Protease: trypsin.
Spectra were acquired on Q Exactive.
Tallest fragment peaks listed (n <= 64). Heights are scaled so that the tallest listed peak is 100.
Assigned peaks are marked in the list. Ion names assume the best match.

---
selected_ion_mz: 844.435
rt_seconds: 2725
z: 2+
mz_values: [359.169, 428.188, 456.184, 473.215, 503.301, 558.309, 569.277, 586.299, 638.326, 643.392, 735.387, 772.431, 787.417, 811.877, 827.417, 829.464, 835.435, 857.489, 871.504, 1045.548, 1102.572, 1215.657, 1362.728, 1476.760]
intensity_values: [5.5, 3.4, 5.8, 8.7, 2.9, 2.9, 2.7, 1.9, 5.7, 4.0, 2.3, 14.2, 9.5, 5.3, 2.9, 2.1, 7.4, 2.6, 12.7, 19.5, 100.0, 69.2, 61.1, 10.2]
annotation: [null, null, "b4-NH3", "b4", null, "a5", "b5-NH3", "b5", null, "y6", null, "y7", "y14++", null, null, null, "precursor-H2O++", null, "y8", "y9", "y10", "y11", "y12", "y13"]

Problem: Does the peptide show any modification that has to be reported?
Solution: Yes. The peptide carries the following: propionamide on C7.

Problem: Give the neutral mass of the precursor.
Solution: (m/z − 1.00728) × 2 = 1686.855 Da.

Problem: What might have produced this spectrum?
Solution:
  NPNFLGC[+71.0371]VENALGIR	90%

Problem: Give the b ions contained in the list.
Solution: b4 and b5.

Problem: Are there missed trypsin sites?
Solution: No missed cleavages.